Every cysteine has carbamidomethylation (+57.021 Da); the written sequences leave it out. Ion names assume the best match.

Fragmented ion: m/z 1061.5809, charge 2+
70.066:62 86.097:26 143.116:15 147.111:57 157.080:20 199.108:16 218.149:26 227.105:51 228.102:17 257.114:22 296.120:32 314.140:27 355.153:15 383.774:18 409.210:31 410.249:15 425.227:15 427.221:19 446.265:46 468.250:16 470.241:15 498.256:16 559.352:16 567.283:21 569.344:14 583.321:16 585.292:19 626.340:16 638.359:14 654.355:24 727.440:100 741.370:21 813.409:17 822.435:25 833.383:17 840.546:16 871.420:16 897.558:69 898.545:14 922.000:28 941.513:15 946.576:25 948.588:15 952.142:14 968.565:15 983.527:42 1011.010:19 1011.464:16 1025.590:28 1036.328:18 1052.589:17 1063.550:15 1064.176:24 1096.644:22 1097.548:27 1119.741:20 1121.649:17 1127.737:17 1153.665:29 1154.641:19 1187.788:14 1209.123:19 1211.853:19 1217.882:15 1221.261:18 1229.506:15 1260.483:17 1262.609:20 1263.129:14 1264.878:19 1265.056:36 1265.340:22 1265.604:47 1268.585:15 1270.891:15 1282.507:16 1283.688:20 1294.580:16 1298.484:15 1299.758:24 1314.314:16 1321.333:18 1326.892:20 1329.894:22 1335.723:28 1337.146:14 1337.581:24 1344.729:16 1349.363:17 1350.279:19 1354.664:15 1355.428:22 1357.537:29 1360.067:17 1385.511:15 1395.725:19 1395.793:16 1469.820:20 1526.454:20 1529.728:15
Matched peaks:
| m/z | ion |
|---|---|
| 70.066 | immonium P |
| 86.097 | immonium L/I |
| 147.111 | y1 |
| 218.149 | y2 |
| 427.221 | PESL internal |
| 446.265 | y4 |
| 498.256 | PESLA internal |
| 559.352 | y5 |
| 583.321 | b6 |
| 585.292 | PESLAS internal |
| 654.355 | b7 |
| 727.440 | y7 |
| 741.370 | b8 |
| 822.435 | b9-H2O |
| 897.558 | y9 |
| 968.565 | y10 |
| 983.527 | y21(2+) |
| 1025.590 | y11 |
| 1052.589 | precursor-H2O(2+) |
| 1096.644 | y12 |
| 1097.548 | b12 |
| 1153.665 | y13 |
| 1395.725 | b16 |
What it could be:
1) GVPESLASVEGAGAGLPALDLAK - 99%
Calculated monoisotopic mass: 2121.1317 Da | Mass error: +7.3 ppm | Intensity explained: 33% | Cleavages seen: 14 of 22 | Measured neutral mass: 2121.147 Da

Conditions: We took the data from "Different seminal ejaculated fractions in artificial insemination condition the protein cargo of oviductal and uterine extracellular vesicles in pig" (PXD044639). Sample from Sus scrofa domesticus. Sample conditions: strain: Large White x Landrace crossbred sows; time: day 6 after onset of estrus or insemination; method: Agilent 6550 Q-TOF, reversed-phase C18, positive ESI, auto MS/MS. Proteins were proteolysed with trypsin. Precursors were fragmented using CID.